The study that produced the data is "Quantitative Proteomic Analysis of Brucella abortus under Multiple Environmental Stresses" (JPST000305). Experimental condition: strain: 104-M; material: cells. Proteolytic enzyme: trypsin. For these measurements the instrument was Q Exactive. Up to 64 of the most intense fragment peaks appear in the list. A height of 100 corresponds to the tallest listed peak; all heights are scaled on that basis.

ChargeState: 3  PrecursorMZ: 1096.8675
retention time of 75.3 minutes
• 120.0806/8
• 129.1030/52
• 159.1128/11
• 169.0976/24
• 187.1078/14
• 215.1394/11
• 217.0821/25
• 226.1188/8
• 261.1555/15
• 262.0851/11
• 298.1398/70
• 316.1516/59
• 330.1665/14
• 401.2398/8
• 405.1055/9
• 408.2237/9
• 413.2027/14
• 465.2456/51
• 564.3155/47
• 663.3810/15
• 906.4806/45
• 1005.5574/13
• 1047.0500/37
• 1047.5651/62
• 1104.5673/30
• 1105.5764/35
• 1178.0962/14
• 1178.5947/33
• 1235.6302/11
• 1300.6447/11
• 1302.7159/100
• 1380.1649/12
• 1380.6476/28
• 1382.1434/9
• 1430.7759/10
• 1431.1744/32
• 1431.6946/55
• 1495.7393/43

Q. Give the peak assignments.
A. 261.1555 -> y(2)+ +NK, 408.2237 -> y(3)+ +F, 465.2456 -> y(4)+ +G, 564.3155 -> y(5)+ +V, 663.3810 -> y(6)+ +V, 906.4806 -> y(8)+ +GW, 1005.5574 -> y(9)+ +V, 1302.7159 -> y(12)+ +PTV, 1047.0500 -> y(19)++, 1104.5673 -> y(20)++ +N[Deamidated], 1178.0962 -> y(21)++ +F, 1235.6302 -> y(22)++ +D, 1380.1649 -> y(24)++ +C[Carbamidomethyl]E, 187.1078 -> b(2)+ +VS, 316.1516 -> b(3)+ +E, 129.1030 -> y(1)-H2O+, 169.0976 -> b(2)-H2O+, 298.1398 -> b(3)-H2O+, 159.1128 -> a(2)+, 215.1394 -> LT internal, 217.0821 -> SE internal, 262.0851 -> TC[Carbamidomethyl] internal, 330.1665 -> SEL internal, 405.1055 -> C[Carbamidomethyl]ED internal, 120.0806 -> Imm-F, 1178.5947 -> y(21)++ M+1

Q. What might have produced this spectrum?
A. VSELTC[Carbamidomethyl]EDFN[Deamidated]GLEESFKPTVVGWVVGFNK
Reliability: 0.95
Other possibilities: n/a

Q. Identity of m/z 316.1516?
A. The ion at m/z 316.1516 is b(3)+, corresponding to the first 3 residues (VSE), charge 1+.

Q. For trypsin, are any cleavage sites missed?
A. Count: 0.

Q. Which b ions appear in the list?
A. b2 and b3.

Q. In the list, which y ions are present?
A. y2, y3, y4, y5, y6, y8, y9, y12, y19, y20, y21, y22 and y24.